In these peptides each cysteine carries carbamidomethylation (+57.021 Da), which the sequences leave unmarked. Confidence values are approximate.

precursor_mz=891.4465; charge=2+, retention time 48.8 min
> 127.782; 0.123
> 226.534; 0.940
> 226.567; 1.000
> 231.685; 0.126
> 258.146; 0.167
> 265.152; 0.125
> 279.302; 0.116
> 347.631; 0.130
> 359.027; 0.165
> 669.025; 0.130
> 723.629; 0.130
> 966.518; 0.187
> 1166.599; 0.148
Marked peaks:
y8: 966.52
b3 +SAV: 258.15
Best hit: SAVNNMAQTSVYQLQK
ID confidence: tentative, 60%
Alternatives: -

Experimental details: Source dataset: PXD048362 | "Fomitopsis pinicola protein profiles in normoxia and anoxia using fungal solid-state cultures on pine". The sample analysed here came from Fomitopsis pinicola. Digest: trypsin. The instrument in this experiment was Orbitrap Exploris 480.